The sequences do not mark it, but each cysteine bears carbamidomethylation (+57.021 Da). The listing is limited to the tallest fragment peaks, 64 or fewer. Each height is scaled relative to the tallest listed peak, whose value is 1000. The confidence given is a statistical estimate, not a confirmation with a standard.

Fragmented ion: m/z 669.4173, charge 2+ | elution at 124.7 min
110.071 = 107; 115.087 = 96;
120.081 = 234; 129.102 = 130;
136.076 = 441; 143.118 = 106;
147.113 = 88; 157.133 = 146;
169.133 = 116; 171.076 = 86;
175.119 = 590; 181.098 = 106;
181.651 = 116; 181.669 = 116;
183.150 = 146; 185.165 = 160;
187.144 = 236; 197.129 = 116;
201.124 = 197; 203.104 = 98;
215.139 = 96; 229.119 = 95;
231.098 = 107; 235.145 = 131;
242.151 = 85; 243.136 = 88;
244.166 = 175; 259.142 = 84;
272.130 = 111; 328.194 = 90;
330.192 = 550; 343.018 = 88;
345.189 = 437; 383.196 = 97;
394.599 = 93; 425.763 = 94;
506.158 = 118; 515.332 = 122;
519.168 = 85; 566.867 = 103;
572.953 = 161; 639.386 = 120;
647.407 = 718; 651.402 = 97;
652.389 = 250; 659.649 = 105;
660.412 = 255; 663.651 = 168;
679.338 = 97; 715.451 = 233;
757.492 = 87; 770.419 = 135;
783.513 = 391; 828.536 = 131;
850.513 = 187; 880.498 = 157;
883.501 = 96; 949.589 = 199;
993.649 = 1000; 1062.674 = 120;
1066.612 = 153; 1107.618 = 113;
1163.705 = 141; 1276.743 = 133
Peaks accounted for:
y1+	175.12
y7+	783.51
y9+	993.65
b3+	345.19
b6+	652.39
b8+	850.51
b8++	425.76
b9+	949.59
b10+	1062.67
b11+	1163.71
y2-NH3+	259.14
y10-NH3++	566.87
b2-H2O+	171.08
parent-H2O++	660.41
Suggested sequence: TSRPIPVVVLTR
How sure: very high
Modified residues: none | Error: +0.7 ppm | Share of listed intensity explained: 34% | Backbone bonds with an ion: 7 of 11 | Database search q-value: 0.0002 | Organism: Mycobacterium tuberculosis | Neutral mass: 1336.820 Da

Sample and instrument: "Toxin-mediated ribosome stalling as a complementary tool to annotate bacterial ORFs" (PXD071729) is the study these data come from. Sample organism: Mycobacterium tuberculosis H37Rv. Proteins were digested with trypsin. Instrument used: Orbitrap Eclipse.